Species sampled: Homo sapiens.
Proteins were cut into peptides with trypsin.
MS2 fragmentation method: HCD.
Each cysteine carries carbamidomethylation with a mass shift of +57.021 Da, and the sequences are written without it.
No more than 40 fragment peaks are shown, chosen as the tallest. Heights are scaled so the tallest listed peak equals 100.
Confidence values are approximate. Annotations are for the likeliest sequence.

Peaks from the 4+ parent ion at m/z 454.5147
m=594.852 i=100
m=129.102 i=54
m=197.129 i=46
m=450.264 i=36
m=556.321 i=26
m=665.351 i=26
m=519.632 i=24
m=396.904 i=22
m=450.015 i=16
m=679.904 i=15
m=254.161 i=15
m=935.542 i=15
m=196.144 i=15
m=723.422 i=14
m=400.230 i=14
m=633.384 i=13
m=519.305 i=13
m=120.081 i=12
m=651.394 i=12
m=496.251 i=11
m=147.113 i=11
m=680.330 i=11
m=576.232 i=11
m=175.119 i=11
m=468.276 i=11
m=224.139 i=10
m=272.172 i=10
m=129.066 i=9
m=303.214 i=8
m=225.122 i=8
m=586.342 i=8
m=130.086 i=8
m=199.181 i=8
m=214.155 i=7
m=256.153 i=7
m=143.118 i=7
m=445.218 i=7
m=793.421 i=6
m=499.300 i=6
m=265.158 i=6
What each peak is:
* 175.12 = y1
* 214.16 = a2
* 224.14 = b2-H2O
* 225.12 = b2-NH3
* 254.16 = y2-H2O
* 272.17 = y2
* 396.90 = y11+++
* 400.23 = y3
* 450.02 = p-H2O++++
* 468.28 = y9++
* 496.25 = b5-H2O
* 499.30 = y4
* 556.32 = y5
* 586.34 = y11-NH3++
* 594.85 = y11++
* 633.38 = internal PRPPGK
* 651.39 = y12++
* 679.90 = y13++
* 723.42 = y14++
* 935.54 = y9
Proposed peptides: {"QLQSGLPRPPGKGVQPR": "near certain, 99%"}
Chemical formula: C79H135N27O22
Calculated monoisotopic mass: 1814.0275 Da
Intensity explained: 51%
Bond coverage: 10 of 16
Protein match: Fibroblast growth factor 3 (FGF3, P11487)
Taxon: Homo sapiens
Measured neutral mass: 1814.030 Da
Stretches of unproven order: Q1-Q3, P7-R8, P9-K12